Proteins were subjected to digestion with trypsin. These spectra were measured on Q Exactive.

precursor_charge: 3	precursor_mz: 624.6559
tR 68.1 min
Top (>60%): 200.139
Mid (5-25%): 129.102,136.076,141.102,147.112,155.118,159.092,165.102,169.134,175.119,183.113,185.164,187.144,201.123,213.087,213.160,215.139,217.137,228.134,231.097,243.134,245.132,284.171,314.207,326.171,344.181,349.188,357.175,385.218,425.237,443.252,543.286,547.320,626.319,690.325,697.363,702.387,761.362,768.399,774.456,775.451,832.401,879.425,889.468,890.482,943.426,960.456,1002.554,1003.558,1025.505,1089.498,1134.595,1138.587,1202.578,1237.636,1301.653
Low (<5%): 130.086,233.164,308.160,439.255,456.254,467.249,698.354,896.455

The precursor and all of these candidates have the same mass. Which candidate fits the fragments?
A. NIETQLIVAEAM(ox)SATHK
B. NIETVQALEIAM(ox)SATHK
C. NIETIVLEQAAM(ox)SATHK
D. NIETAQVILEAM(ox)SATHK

Answer: C
The b and y ions that match come to 9 for A, 9 for B, 14 for C and 9 for D.

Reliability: confident
Ion assignments:
m/z 200.139: a2
m/z 326.171: internal IET-H2O
m/z 129.102: y1-H2O
m/z 228.134: b2
m/z 1202.578: y11
m/z 1089.498: y10
m/z 832.401: y8
m/z 761.362: y7
m/z 344.181: internal IET
m/z 960.456: y9
m/z 1138.587: y11-CH4SO
m/z 543.286: y5
m/z 697.363: y7-CH4SO
m/z 1025.505: y10-CH4SO
m/z 443.252: internal ETIV
m/z 943.426: y9-NH3
m/z 314.207: internal TIV
m/z 385.218: y3
m/z 768.399: y8-CH4SO
m/z 284.171: y2
m/z 357.175: b3
m/z 690.325: y6
m/z 147.112: y1
m/z 1301.653: y12
m/z 456.254: y4
m/z 896.455: y9-CH4SO
m/z 130.086: y1-NH3